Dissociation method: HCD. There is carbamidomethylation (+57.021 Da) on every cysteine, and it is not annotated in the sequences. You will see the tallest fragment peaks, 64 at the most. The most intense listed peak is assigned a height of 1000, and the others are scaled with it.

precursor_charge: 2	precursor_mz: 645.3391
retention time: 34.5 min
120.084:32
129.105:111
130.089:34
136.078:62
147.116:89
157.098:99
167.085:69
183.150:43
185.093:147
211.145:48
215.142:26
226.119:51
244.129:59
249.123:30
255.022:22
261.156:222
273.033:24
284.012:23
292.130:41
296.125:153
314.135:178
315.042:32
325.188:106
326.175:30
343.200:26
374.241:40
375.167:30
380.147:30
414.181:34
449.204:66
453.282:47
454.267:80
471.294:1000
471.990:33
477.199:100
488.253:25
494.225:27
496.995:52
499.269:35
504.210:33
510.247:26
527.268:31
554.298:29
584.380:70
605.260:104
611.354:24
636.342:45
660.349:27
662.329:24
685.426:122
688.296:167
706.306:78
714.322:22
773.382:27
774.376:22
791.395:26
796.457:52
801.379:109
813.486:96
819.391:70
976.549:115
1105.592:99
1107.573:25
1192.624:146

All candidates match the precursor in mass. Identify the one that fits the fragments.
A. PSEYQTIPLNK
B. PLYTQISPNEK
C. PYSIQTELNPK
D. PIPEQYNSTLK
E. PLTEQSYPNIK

The answer is PSEYQTIPLNK, option A. Matched b and y ions: 16 for A, 3 for B, 4 for C, 3 for D and 6 for E.

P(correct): 99%
Peak identities: 147.116 y1, 261.156 y2, 374.241 y3, 471.294 y4, 584.380 y5, 685.426 y6, 813.486 y7, 976.549 y8, 1105.592 y9, 1192.624 y10, 185.093 b2, 314.135 b3, 477.199 b4, 605.260 b5, 706.306 b6, 819.391 b7, 244.129 y2-17, 453.282 y4-18, 454.267 y4-17, 796.457 y7-17, 167.085 b2-18, 296.125 b3-18, 688.296 b6-18, 801.379 b7-18, 157.098 a2, 449.204 a4, 791.395 a7, 636.342 precursor-18(2+), 183.150 int(IP-28), 211.145 int(IP), 215.142 int(TI), 292.130 int(YQ), 325.188 int(PLN), 343.200 int(QTI), 380.147 int(SEY), 136.078 Imm-Y